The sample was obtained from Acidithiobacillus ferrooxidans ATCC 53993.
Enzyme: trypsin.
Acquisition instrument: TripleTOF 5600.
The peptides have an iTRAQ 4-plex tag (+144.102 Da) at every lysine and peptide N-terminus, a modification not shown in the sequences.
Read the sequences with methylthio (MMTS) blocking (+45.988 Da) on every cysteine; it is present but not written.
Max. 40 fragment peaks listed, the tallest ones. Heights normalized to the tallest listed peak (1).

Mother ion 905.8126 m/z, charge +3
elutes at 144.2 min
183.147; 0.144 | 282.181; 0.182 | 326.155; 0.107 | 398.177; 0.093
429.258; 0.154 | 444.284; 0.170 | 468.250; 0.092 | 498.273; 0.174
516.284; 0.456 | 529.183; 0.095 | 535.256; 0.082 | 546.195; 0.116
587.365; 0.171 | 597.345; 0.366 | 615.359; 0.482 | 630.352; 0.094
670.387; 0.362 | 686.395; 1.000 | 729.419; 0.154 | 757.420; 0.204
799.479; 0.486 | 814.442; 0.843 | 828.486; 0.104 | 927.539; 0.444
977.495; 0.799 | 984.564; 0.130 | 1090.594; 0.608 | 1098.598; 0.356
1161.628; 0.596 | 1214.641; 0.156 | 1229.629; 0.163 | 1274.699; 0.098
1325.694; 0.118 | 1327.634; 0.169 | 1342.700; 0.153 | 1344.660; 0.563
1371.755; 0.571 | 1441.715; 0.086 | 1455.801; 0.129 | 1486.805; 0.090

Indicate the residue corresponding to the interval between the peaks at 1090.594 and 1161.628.
For a gap of 71.034, the match is alanine (A), with residue mass 71.037.

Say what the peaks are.
b6 686.395, y8 814.442, y9 977.495, y10 1090.594, y11 1161.628, y13 1371.755, b12 1344.660, b7 799.479, b5 615.359, b4 516.284, b8 927.539, b5-18 597.345, y6 670.387, b10 1098.598, y7 757.420, internal PIA 282.181, b4-18 498.273, a5 587.365, b12-17 1327.634, b11 1229.629, b3 429.258, b9 984.564, y12 1274.699, y14 1486.805, b13 1441.715

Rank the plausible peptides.
1) LGNSVALQGNMDPIALYGSPEGIVR (99%)

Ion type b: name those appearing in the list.
b3, b4, b5, b6, b7, b8, b9, b10, b11, b12 and b13.

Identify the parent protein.
Uroporphyrinogen decarboxylase (hemE, A0A2W1K6A6), residues 283 to 307.

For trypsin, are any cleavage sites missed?
No site was missed.